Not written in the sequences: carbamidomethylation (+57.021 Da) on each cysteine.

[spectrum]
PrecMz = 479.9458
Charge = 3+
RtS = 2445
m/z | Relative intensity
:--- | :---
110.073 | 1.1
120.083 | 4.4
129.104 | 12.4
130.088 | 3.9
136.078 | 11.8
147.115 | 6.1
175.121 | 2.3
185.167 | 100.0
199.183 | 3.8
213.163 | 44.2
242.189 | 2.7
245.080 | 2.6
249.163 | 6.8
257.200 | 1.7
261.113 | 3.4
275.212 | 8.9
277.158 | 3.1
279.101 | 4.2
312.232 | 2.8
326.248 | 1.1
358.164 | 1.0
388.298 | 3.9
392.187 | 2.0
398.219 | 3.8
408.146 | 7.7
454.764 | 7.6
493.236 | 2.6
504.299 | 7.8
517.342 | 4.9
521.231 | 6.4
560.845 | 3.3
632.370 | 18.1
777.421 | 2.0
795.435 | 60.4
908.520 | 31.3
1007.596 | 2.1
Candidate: AFVLVLYDEIKK
Confidence in the match: likely, 65%
Other contenders: AFVLVLYDELKK [unlikely, 25%]
These differ only by I and L, which have the same mass.
Observed mass: 1436.816 Da
Assignments for the first candidate: internal-VL-CO at 185.17, y6 at 795.44, internal-VL at 213.16, y7 at 908.52, y5 at 632.37, y1-H2O at 129.10, imm. Y at 136.08, y2 at 275.21, y8²⁺ at 504.30, internal-YDE at 408.15, y7²⁺ at 454.76, internal-LY-CO at 249.16, internal-LYDE at 521.23, y1 at 147.12, y4 at 517.34, imm. F at 120.08, internal-YD at 279.10, y3 at 388.30, y1-NH3 at 130.09, y6²⁺ at 398.22, y9²⁺ at 560.85, internal-LY at 277.16, internal-VLV at 312.23, internal-IK at 242.19, internal-DE at 245.08, y8 at 1007.60, internal-LYD at 392.19, y6-H2O at 777.42, y2-H2O at 257.20, internal-LVL at 326.25, internal-DEI at 358.16

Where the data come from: Sampled organism(s): Homo sapiens. Fragmentation: HCD.